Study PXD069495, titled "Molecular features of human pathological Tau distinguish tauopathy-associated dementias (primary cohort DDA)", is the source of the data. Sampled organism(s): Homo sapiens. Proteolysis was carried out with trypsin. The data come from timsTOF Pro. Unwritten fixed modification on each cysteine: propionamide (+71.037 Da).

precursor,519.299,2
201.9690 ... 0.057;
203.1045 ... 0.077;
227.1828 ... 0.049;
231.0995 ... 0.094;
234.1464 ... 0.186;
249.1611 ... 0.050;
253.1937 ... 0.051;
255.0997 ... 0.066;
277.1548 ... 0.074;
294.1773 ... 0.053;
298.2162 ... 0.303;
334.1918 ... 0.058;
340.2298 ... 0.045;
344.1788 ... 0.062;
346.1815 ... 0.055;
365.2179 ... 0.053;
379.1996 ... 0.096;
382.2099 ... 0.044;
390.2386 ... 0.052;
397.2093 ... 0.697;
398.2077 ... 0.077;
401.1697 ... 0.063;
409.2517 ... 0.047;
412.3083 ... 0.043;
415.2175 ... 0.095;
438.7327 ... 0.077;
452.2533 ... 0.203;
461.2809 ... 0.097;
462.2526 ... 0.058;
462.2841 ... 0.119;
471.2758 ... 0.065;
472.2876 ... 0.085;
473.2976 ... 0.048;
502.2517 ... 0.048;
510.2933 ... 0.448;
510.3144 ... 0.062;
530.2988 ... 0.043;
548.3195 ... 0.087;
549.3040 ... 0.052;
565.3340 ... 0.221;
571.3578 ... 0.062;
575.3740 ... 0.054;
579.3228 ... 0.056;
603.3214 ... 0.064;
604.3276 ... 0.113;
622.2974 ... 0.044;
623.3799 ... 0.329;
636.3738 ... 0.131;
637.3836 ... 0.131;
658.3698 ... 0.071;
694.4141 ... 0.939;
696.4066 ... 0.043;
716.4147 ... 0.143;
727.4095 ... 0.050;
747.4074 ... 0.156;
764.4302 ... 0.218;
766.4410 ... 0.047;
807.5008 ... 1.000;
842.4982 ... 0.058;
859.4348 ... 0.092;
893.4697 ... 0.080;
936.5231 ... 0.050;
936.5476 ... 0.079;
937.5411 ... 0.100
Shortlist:
1) TELAILYSK (very strong, 99%)
Molecular formula: C48H80N10O15
Specificity: one end was not made by the enzyme
Annotated peaks:
201.9690 ... 0.057 <n/a>;
203.1045 ... 0.077 <a2>;
227.1828 ... 0.049 <n/a>;
231.0995 ... 0.094 <b2>;
234.1464 ... 0.186 <y2>;
249.1611 ... 0.050 <internal LY-CO>;
253.1937 ... 0.051 <n/a>;
255.0997 ... 0.066 <n/a>;
277.1548 ... 0.074 <internal LY>;
294.1773 ... 0.053 <n/a>;
298.2162 ... 0.303 <internal LAI>;
334.1918 ... 0.058 <n/a>;
340.2298 ... 0.045 <n/a>;
344.1788 ... 0.062 <b3>;
346.1815 ... 0.055 <n/a>;
365.2179 ... 0.053 <n/a>;
379.1996 ... 0.096 <y3-H2O>;
382.2099 ... 0.044 <n/a>;
390.2386 ... 0.052 <internal ILY>;
397.2093 ... 0.697 <y3>;
398.2077 ... 0.077 <n/a>;
401.1697 ... 0.063 <n/a>;
409.2517 ... 0.047 <n/a>;
412.3083 ... 0.043 <n/a>;
415.2175 ... 0.095 <b4>;
438.7327 ... 0.077 <n/a>;
452.2533 ... 0.203 <n/a>;
461.2809 ... 0.097 <internal AILY>;
462.2526 ... 0.058 <n/a>;
462.2841 ... 0.119 <n/a>;
471.2758 ... 0.065 <n/a>;
472.2876 ... 0.085 <n/a>;
473.2976 ... 0.048 <n/a>;
502.2517 ... 0.048 <n/a>;
510.2933 ... 0.448 <y4>;
510.3144 ... 0.062 <n/a>;
530.2988 ... 0.043 <n/a>;
548.3195 ... 0.087 <n/a>;
549.3040 ... 0.052 <n/a>;
565.3340 ... 0.221 <n/a>;
571.3578 ... 0.062 <n/a>;
575.3740 ... 0.054 <n/a>;
579.3228 ... 0.056 <n/a>;
603.3214 ... 0.064 <n/a>;
604.3276 ... 0.113 <n/a>;
622.2974 ... 0.044 <n/a>;
623.3799 ... 0.329 <y5>;
636.3738 ... 0.131 <n/a>;
637.3836 ... 0.131 <n/a>;
658.3698 ... 0.071 <n/a>;
694.4141 ... 0.939 <y6>;
696.4066 ... 0.043 <n/a>;
716.4147 ... 0.143 <n/a>;
727.4095 ... 0.050 <n/a>;
747.4074 ... 0.156 <n/a>;
764.4302 ... 0.218 <n/a>;
766.4410 ... 0.047 <n/a>;
807.5008 ... 1.000 <y7>;
842.4982 ... 0.058 <n/a>;
859.4348 ... 0.092 <n/a>;
893.4697 ... 0.080 <n/a>;
936.5231 ... 0.050 <n/a>;
936.5476 ... 0.079 <y8>;
937.5411 ... 0.100 <n/a>